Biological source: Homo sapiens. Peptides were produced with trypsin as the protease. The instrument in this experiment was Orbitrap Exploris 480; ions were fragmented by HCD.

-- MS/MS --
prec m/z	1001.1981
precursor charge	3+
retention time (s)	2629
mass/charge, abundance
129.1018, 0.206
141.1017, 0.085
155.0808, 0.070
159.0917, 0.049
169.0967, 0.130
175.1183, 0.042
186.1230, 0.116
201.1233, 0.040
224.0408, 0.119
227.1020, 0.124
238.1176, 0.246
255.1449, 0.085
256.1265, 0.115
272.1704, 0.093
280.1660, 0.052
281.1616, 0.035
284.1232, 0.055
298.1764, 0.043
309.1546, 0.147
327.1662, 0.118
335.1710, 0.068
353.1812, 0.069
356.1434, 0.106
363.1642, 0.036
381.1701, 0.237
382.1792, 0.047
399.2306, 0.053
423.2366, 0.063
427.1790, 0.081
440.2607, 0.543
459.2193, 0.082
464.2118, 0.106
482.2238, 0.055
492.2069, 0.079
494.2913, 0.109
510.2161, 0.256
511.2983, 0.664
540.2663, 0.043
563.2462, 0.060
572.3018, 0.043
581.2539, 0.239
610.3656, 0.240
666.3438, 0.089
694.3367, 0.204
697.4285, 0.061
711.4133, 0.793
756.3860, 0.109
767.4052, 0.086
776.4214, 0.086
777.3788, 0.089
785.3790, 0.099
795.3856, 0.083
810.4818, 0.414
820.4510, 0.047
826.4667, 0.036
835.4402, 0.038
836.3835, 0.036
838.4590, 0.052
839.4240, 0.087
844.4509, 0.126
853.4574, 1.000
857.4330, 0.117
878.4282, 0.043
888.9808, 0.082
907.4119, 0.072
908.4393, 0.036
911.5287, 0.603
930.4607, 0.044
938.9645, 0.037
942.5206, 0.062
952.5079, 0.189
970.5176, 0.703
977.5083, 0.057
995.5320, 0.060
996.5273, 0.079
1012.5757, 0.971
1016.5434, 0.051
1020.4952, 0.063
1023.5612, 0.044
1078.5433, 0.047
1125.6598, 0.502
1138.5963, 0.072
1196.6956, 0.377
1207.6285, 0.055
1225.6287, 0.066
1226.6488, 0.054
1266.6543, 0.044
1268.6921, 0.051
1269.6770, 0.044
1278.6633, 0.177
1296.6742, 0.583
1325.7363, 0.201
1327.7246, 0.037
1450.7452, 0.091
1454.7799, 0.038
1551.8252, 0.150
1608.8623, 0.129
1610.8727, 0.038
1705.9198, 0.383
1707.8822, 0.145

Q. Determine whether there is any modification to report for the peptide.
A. Nope.

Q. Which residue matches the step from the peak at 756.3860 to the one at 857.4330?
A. gap=101.0470; residue=threonine (T); residue mass=101.0477

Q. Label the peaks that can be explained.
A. y1 = 175.1183; y2 = 272.1704; y4 = 440.2607; y5 = 511.2983; y6 = 610.3656; y7 = 711.4133; y8 = 810.4818; y9 = 911.5287; y10 = 1012.5757; y11 = 1125.6598; y12 = 1196.6956; y13 = 1325.7363; y14 = 1454.7799; y15 = 1551.8252; y15^2+ = 776.4214; y16 = 1608.8623; y17 = 1705.9198; y17^2+ = 853.4574; y18^2+ = 888.9808; y21^2+ = 1016.5434; b5 = 459.2193; b8 = 756.3860; b9 = 857.4330; b10 = 970.5176; b13 = 1225.6287; b14 = 1296.6742; b16 = 1450.7452; b20^2+ = 938.9645; y2-NH3 = 255.1449; y4-NH3 = 423.2366; y17-H2O^2+ = 844.4509; y27-NH3^2+ = 1327.7246; b9-H2O = 839.4240; b10-H2O = 952.5079; b13-H2O = 1207.6285; b14-H2O = 1278.6633; b20-NH3^2+ = 930.4607; a10 = 942.5206; PA-CO internal = 141.1017; PG internal = 155.0808; PA internal = 169.0967; GK internal = 186.1230; SL internal = 201.1233; PE internal = 227.1020; PAS-H2O internal = 238.1176; PAS internal = 256.1265; PSL-H2O internal = 280.1660; GPE internal = 284.1232; PSL internal = 298.1764; PASA internal = 327.1662; PEE internal = 356.1434; PEEA internal = 427.1790; PGPEE internal = 510.2161; PEEAL internal = 540.2663; PGPEEA internal = 581.2539

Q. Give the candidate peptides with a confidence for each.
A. GSEGKPSLTLPASAPGPEEALTTVTVAPAPR, probability 0.99

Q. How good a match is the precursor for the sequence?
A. Error -1.4 ppm vs. calculated m/z 1001.1995.

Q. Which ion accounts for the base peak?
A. The annotation at m/z 853.4574 is y17^2+, which stands for the last 17 residues (PGPEEALTTVTVAPAPR), charge 2+.

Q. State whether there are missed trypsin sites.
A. Zero missed sites.